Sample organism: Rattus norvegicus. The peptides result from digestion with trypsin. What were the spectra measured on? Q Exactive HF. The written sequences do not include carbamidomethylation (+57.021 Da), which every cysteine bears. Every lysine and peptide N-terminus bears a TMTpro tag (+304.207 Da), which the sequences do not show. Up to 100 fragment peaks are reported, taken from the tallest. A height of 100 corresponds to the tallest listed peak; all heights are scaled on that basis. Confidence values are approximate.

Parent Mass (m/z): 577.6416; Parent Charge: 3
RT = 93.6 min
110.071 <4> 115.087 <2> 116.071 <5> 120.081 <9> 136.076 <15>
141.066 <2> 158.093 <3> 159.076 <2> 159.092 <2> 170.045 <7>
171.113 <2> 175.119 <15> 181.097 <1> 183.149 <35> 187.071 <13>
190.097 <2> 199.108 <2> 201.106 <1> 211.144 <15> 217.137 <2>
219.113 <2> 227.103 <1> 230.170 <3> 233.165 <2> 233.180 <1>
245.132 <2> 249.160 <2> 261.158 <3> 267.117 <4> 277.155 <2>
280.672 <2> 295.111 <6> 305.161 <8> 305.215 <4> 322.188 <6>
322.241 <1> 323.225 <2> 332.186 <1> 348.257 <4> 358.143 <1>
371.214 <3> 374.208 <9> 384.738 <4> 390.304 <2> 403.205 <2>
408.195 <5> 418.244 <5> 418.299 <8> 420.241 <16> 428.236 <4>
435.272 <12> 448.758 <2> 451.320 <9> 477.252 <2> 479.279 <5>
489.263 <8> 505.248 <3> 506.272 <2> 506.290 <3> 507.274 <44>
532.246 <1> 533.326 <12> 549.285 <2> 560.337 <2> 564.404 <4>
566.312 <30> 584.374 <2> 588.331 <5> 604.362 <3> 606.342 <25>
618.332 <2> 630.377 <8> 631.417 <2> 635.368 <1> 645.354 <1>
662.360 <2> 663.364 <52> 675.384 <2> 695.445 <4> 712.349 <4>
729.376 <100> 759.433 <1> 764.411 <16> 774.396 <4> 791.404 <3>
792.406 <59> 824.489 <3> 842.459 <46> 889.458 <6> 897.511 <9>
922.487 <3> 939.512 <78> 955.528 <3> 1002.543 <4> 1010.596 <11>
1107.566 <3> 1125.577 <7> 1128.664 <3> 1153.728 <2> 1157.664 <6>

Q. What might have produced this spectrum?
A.
1. DSVGEPLYMLFR	0.99

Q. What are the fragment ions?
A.
- y(1), 175.119
- y(2), 322.188
- y(3), 435.272
- y(4), 566.312
- y(5), 729.376
- y(6), 842.459
- y(7), 939.512
- y(9), 1125.577
- b(1), 420.241
- b(2), 507.274
- b(3), 606.342
- b(4), 663.364
- b(5), 792.406
- b(6), 889.458
- b(7), 1002.543
- y(1)-NH3, 158.093
- y(2)-NH3, 305.161
- y(3)-NH3, 418.244
- y(4)-NH3, 549.285
- y(5)-NH3, 712.349
- y(7)-NH3, 922.487
- y(9)-H2O, 1107.566
- b(2)-H2O, 489.263
- b(3)-H2O, 588.331
- b(4)-H2O, 645.354
- b(5)-H2O, 774.396
- a(2), 479.279
- a(4), 635.368
- a(5), 764.411
- int(GE-CO), 159.076
- int(PL-CO), 183.149
- int(GE), 187.071
- int(EP-CO), 199.108
- int(PL), 211.144
- int(ML-CO), 217.137
- int(EP), 227.103
- int(LF-CO), 233.165
- int(ML), 245.132
- int(LY-CO), 249.160
- int(LF), 261.158
- int(YM-CO), 267.117
- int(LY), 277.155
- int(YM), 295.111
- int(PLY), 374.208
- int(LYM), 408.195
- int(PLYM), 505.248
- int(PLYML), 618.332
- immonium F, 120.081
- immonium Y, 136.076
- cleaved tag, 305.215

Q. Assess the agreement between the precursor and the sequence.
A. Error in ppm: -0.2 (calculated m/z 577.6417).

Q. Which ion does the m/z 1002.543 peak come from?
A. What appears at m/z 1002.543 is b(7), namely the first 7 residues (DSVGEPL), charge 1+.

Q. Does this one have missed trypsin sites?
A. None present.

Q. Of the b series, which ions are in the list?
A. b1, b2, b3, b4, b5, b6 and b7.